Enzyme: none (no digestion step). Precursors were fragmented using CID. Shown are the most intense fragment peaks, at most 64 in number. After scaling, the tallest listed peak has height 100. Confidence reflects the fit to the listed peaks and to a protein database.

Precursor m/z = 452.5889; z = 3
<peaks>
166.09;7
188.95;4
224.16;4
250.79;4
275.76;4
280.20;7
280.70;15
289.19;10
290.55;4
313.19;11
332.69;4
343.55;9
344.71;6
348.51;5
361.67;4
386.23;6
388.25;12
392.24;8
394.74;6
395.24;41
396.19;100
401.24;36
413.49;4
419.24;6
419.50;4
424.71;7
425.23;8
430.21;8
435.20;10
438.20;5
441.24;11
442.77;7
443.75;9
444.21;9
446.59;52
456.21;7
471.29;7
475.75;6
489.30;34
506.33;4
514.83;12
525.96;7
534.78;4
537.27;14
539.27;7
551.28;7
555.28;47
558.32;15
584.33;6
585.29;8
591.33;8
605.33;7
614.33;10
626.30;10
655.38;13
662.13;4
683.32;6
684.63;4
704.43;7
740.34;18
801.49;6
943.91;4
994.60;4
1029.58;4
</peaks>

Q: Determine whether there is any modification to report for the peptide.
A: Reportable modification: yes; cyclisation to pyroglutamate on the N-terminus.

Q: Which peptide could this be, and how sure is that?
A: [-17.0265]-QTDKVPSKTVAAK - 99%

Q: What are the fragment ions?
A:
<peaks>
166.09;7 [?]
188.95;4 [?]
224.16;4 [?]
250.79;4 [?]
275.76;4 [?]
280.20;7 [?]
280.70;15 [?]
289.19;10 [y3+]
290.55;4 [?]
313.19;11 [int PSK]
332.69;4 [?]
343.55;9 [y10+++]
344.71;6 [?]
348.51;5 [?]
361.67;4 [b7-NH3++]
386.23;6 [?]
388.25;12 [y4+]
392.24;8 [y8-H2O++]
394.74;6 [?]
395.24;41 [?]
396.19;100 [?]
401.24;36 [y8++]
413.49;4 [?]
419.24;6 [?]
419.50;4 [?]
424.71;7 [?]
425.23;8 [b8-H2O++]
430.21;8 [?]
435.20;10 [?]
438.20;5 [b4-H2O+]
441.24;11 [?]
442.77;7 [?]
443.75;9 [?]
444.21;9 [?]
446.59;52 [parent-H2O+++]
456.21;7 [b4+]
471.29;7 [y5-H2O+]
475.75;6 [b9-H2O++]
489.30;34 [y5+]
506.33;4 [?]
514.83;12 [y10++]
525.96;7 [?]
534.78;4 [?]
537.27;14 [b5-H2O+]
539.27;7 [?]
551.28;7 [?]
555.28;47 [b5+]
558.32;15 [?]
584.33;6 [?]
585.29;8 [?]
591.33;8 [?]
605.33;7 [b12++]
614.33;10 [?]
626.30;10 [?]
655.38;13 [?]
662.13;4 [?]
683.32;6 [?]
684.63;4 [?]
704.43;7 [y7+]
740.34;18 [?]
801.49;6 [y8+]
943.91;4 [?]
994.60;4 [?]
1029.58;4 [?]
</peaks>